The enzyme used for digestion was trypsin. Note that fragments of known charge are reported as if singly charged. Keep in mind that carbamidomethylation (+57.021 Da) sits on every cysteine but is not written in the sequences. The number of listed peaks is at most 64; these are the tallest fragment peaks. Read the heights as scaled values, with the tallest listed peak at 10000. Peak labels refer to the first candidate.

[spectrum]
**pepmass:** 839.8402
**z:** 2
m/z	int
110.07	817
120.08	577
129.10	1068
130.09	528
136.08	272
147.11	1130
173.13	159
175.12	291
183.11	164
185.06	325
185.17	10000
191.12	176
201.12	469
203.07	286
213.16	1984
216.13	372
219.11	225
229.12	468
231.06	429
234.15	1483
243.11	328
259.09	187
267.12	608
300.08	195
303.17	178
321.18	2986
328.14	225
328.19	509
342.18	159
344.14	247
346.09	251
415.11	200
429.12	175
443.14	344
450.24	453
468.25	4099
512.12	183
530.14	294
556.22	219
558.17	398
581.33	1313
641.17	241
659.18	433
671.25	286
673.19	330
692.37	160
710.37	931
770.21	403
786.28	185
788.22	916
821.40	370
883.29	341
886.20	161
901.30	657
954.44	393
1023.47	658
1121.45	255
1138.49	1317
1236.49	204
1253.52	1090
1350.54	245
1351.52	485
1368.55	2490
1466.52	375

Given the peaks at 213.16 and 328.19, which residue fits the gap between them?
A gap of 115.03 fits aspartate (D), residue mass 115.03.

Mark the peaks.
y1 +K at 147.11, y2 +S at 234.15, y3 +S at 321.18, y4 +F at 468.25, y5 +I at 581.33, y6 +E at 710.37, y8 +DE at 954.44, y9 +S[+79.9663] at 1121.45, y12 +DDD at 1466.52, b2 +VI at 213.16, b3 +D at 328.19, y1-H2O at 129.10, y1-NH3 at 130.09, y2-H2O at 216.13, y3-H2O at 303.17, y4-H2O at 450.24, y6-H2O at 692.37, y7-H2O at 821.40, y9-H3PO4 at 1023.47, y10-H3PO4 at 1138.49, y11-H3PO4 at 1253.52, y12-H3PO4 at 1368.55, a2 at 185.17, internal ID-CO at 201.12, internal DD-CO at 203.07, internal ID at 229.12, internal DD at 231.06, internal EE at 259.09, internal IDD at 344.14, internal DDD at 346.09, imm F at 120.08

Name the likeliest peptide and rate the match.
VIDDDS[+79.9663]DEEIFSSK
Confidence: very high, 99%

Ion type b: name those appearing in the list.
b2 and b3.

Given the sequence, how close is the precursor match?
Computed m/z 839.8402, giving 0.0 ppm error.

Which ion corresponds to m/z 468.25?
The identity of the m/z 468.25 peak is y4: the last 4 residues (FSSK), charge 1+.